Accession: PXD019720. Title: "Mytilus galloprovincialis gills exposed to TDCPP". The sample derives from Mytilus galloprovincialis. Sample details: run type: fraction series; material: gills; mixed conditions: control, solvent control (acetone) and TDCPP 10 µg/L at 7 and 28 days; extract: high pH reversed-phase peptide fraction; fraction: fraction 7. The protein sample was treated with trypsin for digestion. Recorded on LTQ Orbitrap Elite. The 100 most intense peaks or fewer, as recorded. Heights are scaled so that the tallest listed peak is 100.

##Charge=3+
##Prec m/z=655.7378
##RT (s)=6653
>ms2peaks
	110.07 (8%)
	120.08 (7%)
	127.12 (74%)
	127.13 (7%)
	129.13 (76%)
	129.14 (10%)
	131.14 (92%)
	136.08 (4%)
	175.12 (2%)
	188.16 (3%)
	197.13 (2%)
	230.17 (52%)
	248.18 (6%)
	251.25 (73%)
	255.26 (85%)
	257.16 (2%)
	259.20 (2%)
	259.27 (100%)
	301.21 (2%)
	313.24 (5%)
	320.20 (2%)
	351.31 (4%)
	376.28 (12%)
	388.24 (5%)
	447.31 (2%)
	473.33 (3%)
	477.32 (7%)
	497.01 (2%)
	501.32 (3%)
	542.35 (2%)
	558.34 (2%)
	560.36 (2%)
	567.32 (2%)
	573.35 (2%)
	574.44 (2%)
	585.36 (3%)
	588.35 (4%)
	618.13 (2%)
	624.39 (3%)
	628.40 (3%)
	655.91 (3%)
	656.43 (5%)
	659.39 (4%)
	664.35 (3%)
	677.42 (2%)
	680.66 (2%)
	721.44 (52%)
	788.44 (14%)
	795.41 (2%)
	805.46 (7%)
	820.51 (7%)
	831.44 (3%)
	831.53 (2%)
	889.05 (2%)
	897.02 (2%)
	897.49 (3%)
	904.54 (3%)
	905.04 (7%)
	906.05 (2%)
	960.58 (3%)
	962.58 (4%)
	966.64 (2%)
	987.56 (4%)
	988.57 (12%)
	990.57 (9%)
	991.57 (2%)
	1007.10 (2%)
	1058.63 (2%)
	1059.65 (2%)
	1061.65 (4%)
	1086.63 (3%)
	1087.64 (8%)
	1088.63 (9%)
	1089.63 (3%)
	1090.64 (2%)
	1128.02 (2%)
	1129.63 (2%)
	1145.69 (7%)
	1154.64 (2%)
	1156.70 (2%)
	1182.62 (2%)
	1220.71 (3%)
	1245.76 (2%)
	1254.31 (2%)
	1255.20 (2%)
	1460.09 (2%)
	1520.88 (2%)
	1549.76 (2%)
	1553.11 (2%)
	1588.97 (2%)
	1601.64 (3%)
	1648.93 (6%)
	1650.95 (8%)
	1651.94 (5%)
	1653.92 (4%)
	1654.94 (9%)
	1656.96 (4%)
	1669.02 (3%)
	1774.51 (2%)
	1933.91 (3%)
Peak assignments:
376.28 y1
477.32 y2
624.39 y3
721.44 y4
820.51 y5
388.24 b2
501.32 b3
588.35 b4
659.39 b5
788.44 b6
1145.69 b7
573.35 b7++
259.20 a1
473.33 a3
560.36 a4
120.08 F immonium
230.17 tag ion
127.12 tag reporter
127.13 tag reporter
129.13 tag reporter
129.14 tag reporter
131.14 tag reporter
Best match: (tmt)-GTLSAEK(tmt)VPFTK(tmt) (99%)
Mods: a TMT 6/10/11-plex tag on the N-terminus, a TMT 6/10/11-plex tag on K7 and a TMT 6/10/11-plex tag on K12; Elemental formula: C82[13C]12H156N17[15N]3O24; Theoretical neutral mass: 1964.1915 Da; Error: +0.0 ppm; Explained intensity: 46%; Backbone bonds with an ion: 10 of 11; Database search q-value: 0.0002; Protein: LRP2-binding protein (MGAL_10B073093, A0A8B6CET6); Position in protein: 5-16; Precursor neutral mass: 1964.192 Da